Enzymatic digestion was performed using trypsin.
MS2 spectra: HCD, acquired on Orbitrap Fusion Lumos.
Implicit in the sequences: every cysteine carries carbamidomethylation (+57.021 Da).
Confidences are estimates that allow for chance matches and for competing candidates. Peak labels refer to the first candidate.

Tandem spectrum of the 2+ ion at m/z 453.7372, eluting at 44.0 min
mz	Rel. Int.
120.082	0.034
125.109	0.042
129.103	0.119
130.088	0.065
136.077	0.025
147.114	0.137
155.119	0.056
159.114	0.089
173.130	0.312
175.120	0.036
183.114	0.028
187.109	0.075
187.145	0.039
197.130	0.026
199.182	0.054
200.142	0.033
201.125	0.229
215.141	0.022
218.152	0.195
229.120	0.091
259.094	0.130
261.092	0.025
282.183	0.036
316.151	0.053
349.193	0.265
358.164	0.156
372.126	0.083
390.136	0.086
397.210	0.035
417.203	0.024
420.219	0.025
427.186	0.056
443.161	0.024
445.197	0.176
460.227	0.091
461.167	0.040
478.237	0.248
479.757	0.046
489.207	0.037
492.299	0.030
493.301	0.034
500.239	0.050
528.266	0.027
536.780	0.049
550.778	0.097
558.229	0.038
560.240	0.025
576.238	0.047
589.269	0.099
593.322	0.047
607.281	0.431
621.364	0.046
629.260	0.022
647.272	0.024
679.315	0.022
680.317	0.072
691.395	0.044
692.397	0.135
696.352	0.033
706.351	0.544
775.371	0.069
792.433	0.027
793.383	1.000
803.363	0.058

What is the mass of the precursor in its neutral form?
Take the m/z, subtract 1.00728, multiply what remains by 2, and you get 905.460 Da.

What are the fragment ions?
129.103 = y1-H2O | 130.088 = y1-NH3 | 147.114 = y1 | 159.114 = SV-CO internal | 173.130 = a2 | 183.114 = b2-H2O | 187.109 = SV internal | 200.142 = y2-H2O | 201.125 = b2 | 218.152 = y2 | 229.120 = VE internal | 259.094 = EE internal | 261.092 = EM internal | 282.183 = b3-H2O | 316.151 = SVE internal | 349.193 = y3 | 358.164 = VEE internal | 372.126 = EEM-H2O internal | 390.136 = EEM internal | 445.197 = SVEE internal | 460.227 = y4-H2O | 478.237 = y4 | 489.207 = VEEM internal | 589.269 = y5-H2O | 607.281 = y5 | 706.351 = y6 | 775.371 = y7-H2O | 793.383 = y7

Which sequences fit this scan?
LSVEEMAK - 0.99